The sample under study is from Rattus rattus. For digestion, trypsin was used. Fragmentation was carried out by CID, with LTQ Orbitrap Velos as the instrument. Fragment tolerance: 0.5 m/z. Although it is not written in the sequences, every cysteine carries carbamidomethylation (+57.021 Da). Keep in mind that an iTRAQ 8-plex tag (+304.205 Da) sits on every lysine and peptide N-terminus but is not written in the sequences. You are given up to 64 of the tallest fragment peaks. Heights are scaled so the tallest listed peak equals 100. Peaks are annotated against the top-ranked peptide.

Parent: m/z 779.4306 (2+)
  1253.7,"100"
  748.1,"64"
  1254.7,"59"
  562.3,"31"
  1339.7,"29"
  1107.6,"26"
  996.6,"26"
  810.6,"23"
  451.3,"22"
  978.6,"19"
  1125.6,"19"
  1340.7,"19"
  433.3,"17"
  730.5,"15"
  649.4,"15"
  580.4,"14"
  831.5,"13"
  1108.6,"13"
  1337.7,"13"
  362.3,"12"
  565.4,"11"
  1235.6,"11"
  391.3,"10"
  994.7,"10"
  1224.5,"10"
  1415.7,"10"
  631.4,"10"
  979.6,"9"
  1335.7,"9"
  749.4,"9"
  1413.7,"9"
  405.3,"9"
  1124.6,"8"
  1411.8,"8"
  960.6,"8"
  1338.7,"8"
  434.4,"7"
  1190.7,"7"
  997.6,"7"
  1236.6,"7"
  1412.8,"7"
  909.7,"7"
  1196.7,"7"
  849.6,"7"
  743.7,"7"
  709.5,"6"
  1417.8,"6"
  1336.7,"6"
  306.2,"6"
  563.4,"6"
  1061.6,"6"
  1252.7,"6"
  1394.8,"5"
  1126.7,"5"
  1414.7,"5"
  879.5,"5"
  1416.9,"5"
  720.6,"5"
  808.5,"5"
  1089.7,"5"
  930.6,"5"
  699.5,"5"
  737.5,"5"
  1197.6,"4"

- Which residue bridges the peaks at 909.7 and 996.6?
  Observed 86.9, residue mass 87.0, matched to serine (S).

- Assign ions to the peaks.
  451.3 → y1+ +K
580.4 → y2+ +E
709.5 → y3+ +E
810.6 → y4+ +T
909.7 → y5+ +V
996.6 → y6+ +S
1125.6 → y7+ +E
1196.7 → y8+ +A
362.3 → b1+ +G
433.3 → b2+ +A
562.3 → b3+ +E
649.4 → b4+ +S
849.6 → b6+ +VT
978.6 → b7+ +E
1107.6 → b8+ +E
631.4 → b4-H2O+
730.5 → b5-H2O+
831.5 → b6-H2O+
960.6 → b7-H2O+
1089.7 → b8-H2O+
405.3 → a2+
997.6 → y6+ M+1
1126.7 → y7+ M+1
1197.6 → y8+ M+1

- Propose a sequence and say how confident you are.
  1) GAESVTEEK | 99%

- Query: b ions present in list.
  b1, b2, b3, b4, b6, b7 and b8.

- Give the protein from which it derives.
  Signal transducer and activator of transcription 5A (Stat5a, Q62771, Rattus norvegicus), residues 431 to 439; it is shared, with other genes numbering 1.

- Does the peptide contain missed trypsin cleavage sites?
  No missed cleavages.